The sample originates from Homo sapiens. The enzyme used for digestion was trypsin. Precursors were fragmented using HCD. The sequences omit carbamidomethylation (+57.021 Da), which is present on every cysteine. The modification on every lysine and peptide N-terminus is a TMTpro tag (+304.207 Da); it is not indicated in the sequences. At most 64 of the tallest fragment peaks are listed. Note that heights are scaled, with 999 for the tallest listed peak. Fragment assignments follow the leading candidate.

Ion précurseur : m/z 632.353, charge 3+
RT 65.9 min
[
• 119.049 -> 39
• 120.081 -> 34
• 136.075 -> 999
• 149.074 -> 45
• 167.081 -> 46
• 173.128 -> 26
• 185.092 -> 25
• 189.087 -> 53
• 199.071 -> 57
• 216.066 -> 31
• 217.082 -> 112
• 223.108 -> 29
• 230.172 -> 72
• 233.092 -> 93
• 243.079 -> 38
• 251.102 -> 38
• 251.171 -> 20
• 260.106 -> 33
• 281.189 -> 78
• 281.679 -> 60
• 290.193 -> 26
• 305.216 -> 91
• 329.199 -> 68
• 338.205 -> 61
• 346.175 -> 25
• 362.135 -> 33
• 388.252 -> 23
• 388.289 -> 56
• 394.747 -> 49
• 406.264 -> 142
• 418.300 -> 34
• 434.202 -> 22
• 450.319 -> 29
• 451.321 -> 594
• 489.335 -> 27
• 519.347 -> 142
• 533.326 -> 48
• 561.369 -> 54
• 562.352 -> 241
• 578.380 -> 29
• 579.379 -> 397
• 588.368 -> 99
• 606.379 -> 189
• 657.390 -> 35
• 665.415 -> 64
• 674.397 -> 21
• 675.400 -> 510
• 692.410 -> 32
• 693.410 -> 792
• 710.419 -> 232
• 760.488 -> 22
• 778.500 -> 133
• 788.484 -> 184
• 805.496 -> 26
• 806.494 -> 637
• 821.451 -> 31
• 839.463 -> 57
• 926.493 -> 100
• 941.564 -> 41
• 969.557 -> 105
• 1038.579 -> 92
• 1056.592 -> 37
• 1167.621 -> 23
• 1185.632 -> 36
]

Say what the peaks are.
{"136.075": "imm. Y", "693.410": "b4+", "806.494": "b5+", "451.321": "y1+", "675.400": "b4-H2O+", "579.379": "y2+", "562.352": "y2-NH3+", "710.419": "y3+", "606.379": "b3+", "788.484": "b5-H2O+", "519.347": "b2+", "406.264": "b1+", "778.500": "a5+", "217.082": "internal-SE", "969.557": "b6+", "926.493": "y5+", "588.368": "b3-H2O+", "233.092": "internal-YS-H2O", "1038.579": "b7-H2O+", "305.216": "whole tag", "665.415": "a4+", "281.679": "y2-NH3++", "839.463": "y4+", "199.071": "internal-SE-H2O", "561.369": "y2-H2O+", "189.087": "internal-SE-CO", "941.564": "a6+", "251.102": "internal-YS", "1056.592": "b7+", "1185.632": "b8+", "260.106": "internal-MQ", "692.410": "y3-H2O+", "821.451": "y4-H2O+", "223.108": "internal-YS-CO", "578.380": "a3+", "290.193": "y2++", "1167.621": "b8-H2O+"}

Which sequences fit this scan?
TLSSLYSEMQK
Certainty: very strong, 99%
Competing matches: none

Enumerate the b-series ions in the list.
b1, b2, b3, b4, b5, b6, b7 and b8.

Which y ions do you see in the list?
y1, y2, y3, y4 and y5.

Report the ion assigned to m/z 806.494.
m/z 806.494 = b5+; the first 5 residues (TLSSL), charge 1+.